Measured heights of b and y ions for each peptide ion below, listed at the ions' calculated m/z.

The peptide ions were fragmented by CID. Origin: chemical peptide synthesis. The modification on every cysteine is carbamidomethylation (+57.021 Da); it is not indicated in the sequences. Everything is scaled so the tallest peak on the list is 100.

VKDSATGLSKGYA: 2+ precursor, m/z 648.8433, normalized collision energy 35
228.171 3 b2
310.140 2 y3
343.198 8 b3
430.230 5 b4
438.235 5 y4
501.267 11 b5
522.788 2 b11^2+
525.267 15 y5
535.262 1 y11^2+
599.309 26 y12^2+
602.314 14 b6
604.320 100 b12^2+
695.372 16 y7
772.420 23 b8
796.420 27 y8
859.452 8 b9
867.457 7 y9
954.489 11 y10
987.547 6 b10
1044.568 6 b11
1069.516 30 y11

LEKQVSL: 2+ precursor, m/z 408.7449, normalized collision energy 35
132.102 26 y1
219.134 33 y2
243.134 41 b2
299.682 3 b5^2+
318.202 2 y3
343.198 66 b6^2+
352.203 10 y6^2+
371.229 2 b3
446.261 2 y4
499.287 4 b4
574.356 100 y5
598.356 36 b5
685.388 52 b6
703.398 21 y6

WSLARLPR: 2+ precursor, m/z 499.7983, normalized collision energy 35
175.119 73 y1
271.182 9 y4^2+
272.172 73 y2
274.119 32 b2
306.701 32 y5^2+
363.243 50 y6^2+
364.216 23 b6^2+
385.256 100 y3
387.203 14 b3
406.759 73 y7^2+
412.742 9 b7^2+
458.240 14 b4
541.357 14 y4
612.394 27 y5
614.341 82 b5
725.478 23 y6
727.425 59 b6
812.510 23 y7
824.478 55 b7

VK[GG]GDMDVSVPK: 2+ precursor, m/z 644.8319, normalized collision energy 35
244.166 30 y2
265.171 1 y5^2+
342.214 15 b2
343.234 4 y3
380.668 2 b6^2+
399.235 3 b3
430.266 8 y4
514.262 6 b4
529.334 18 y5
571.779 1 b10^2+
595.298 35 y10^2+
760.329 13 b6
775.402 7 y7
859.398 9 b7
890.429 6 y8
946.430 9 b8
947.450 100 y9
1045.498 48 b9
1142.551 2 b10

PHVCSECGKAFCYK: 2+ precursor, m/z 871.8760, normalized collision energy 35
310.176 5 y2
334.187 17 b3
435.665 2 b7^2+
464.176 2 b8^2+
470.207 33 y3
494.218 9 b4
528.224 2 b9^2+
563.742 4 b10^2+
581.250 6 b5
617.275 43 y4
625.271 7 y10^2+
637.276 6 b11^2+
688.312 52 y5
705.286 7 y11^2+
710.293 31 b6
717.292 16 b12^2+
754.820 85 y12^2+
798.823 68 b13^2+
816.407 9 y6
823.350 100 y13^2+
927.345 12 b8
1033.459 33 y8
1055.440 51 b9
1126.477 19 b10
1162.502 19 y9
1249.534 43 y10
1273.545 45 b11
1409.565 83 y11
1433.576 19 b12
1508.633 70 y12
1596.639 3 b13

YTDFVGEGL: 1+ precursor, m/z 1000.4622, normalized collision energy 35
375.187 2 y4
380.145 6 b3
474.256 14 y5
527.214 9 b4
621.324 10 y6
626.282 55 b5
683.304 16 b6
736.351 7 y7
812.346 100 b7
869.368 36 b8

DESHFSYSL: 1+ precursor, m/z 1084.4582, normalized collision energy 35
382.197 1 y3
469.229 24 y4
616.236 78 b5
703.268 53 b6
753.357 20 y6
840.389 35 y7
866.332 100 b7
953.364 68 b8
969.431 13 y8

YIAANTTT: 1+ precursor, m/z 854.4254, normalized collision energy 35
277.155 4 b2
348.192 9 b3
419.229 11 b4
436.204 16 y4
507.241 27 y5
533.272 49 b5
578.278 56 y6
634.320 93 b6
691.362 11 y7
735.367 100 b7

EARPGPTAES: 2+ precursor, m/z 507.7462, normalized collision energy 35
201.087 6 b2
235.092 6 y2
306.130 1 y3
355.185 2 b7^2+
357.188 18 b3
390.704 8 b8^2+
407.706 6 y8^2+
443.225 10 y9^2+
454.241 100 b4
455.225 80 b9^2+
561.251 2 y6
608.315 5 b6
658.304 28 y7
709.363 13 b7
780.400 11 b8
814.405 1 y8
909.442 3 b9